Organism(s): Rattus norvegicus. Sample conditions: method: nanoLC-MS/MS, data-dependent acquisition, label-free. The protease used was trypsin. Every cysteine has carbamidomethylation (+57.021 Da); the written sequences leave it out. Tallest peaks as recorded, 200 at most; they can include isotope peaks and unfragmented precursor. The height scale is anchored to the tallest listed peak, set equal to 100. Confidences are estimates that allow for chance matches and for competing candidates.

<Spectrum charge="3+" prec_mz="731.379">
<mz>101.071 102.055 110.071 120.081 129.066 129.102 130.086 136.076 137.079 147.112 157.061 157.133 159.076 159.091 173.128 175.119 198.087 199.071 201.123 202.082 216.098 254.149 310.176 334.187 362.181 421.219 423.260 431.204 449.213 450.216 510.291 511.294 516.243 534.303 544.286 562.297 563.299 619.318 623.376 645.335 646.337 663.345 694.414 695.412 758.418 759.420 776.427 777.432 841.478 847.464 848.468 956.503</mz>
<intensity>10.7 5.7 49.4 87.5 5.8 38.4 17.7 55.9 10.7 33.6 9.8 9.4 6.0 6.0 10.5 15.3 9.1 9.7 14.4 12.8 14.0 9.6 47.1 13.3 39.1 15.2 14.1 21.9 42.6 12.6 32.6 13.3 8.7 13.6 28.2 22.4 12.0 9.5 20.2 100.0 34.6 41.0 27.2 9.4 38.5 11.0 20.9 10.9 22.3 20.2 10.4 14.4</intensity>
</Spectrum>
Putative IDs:
#1 (pyro)-QLHSLTLASSNTDFALSLYK [confident]
PTMs: cyclisation to pyroglutamate on the N-terminus; Elemental formula: C99H154N24O32; Matched intensity: 92%; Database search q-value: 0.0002
Peak annotations: 101.071 = immonium Q | 110.071 = immonium H | 120.081 = immonium F | 129.102 = y1-H2O | 130.086 = y1-NH3 | 136.076 = immonium Y | 137.079 = immonium Y 13C | 147.112 = y1 | 159.076 = internal AS | 173.128 = internal SL-CO | 198.087 = internal NT-H2O | 201.123 = internal SL | 202.082 = internal SN | 216.098 = internal NT | 310.176 = y2 | 334.187 = a3 | 362.181 = b3 | 421.219 = a4 | 423.260 = y3 | 431.204 = b4-H2O | 449.213 = b4 | 450.216 = b4 13C | 510.291 = y4 | 511.294 = y4 13C | 534.303 = a5 | 544.286 = b5-H2O | 562.297 = b5 | 563.299 = b5 13C | 623.376 = y5 | 645.335 = b6-H2O | 646.337 = b6-H2O 13C | 663.345 = b6 | 694.414 = y6 | 695.412 = y6 13C | 758.418 = b7-H2O | 759.420 = b7-H2O 13C | 776.427 = b7 | 777.432 = b7 13C | 841.478 = y7 | 847.464 = b8 | 848.468 = b8 13C | 956.503 = y8